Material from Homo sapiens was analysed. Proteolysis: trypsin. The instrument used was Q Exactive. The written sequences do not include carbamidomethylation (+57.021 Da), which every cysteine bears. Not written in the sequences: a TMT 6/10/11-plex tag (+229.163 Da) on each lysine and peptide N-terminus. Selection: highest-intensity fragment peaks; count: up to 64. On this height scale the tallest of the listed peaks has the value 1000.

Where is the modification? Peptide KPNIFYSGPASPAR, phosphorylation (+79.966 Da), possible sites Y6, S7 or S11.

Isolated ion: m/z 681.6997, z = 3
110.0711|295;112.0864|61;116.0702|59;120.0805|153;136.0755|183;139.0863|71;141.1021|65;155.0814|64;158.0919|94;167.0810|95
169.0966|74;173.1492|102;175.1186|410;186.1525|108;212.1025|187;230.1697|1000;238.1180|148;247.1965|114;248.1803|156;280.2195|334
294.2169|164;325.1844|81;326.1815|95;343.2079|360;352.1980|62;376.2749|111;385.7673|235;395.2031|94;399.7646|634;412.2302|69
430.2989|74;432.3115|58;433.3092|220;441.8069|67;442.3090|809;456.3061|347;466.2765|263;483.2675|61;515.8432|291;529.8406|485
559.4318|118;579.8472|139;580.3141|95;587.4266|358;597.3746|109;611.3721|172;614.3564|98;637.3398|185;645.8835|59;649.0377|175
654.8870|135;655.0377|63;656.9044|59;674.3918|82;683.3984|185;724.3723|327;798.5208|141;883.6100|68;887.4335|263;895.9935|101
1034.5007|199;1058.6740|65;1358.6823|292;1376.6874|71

The site is S11: KPNIFYSGPAS[Phospho]PAR. Agreement with b7++ at 654.8870 and b8++ at 683.3984 is found for S11 but not for S7. Take b6++ at 611.3721, b7++ at 654.8870 and b8++ at 683.3984: this evidence fits S11 and not Y6.

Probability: 99%
Ion assignments: imm R-NH3 112.0864, imm F 120.0805, imm Y 136.0755, internal PA-CO 141.1021, internal GP 155.0814, y1-NH3 158.0919, internal PA 169.0966, y1 175.1186, internal PN 212.1025, cleaved tag 230.1697, b1++ 294.2169, internal PNI 325.1844, y3-NH3 326.1815, y3 343.2079, b3++ 399.7646, y4-H3PO4 412.2302, b4++ 456.3061, y5-H3PO4 483.2675, b5++ 529.8406, a1 559.4318, y6-H3PO4 580.3141, b1 587.4266, b6++ 611.3721, y7-H3PO4 637.3398, b7-H2O++ 645.8835, parent-H3PO4+++ 649.0377, b7++ 654.8870, b8-H2O++ 674.3918, b8++ 683.3984, y8-H3PO4 724.3723, b3 798.5208, y9-H3PO4 887.4335, y10-H3PO4 1034.5007, b5 1058.6740, y13-H3PO4 1358.6823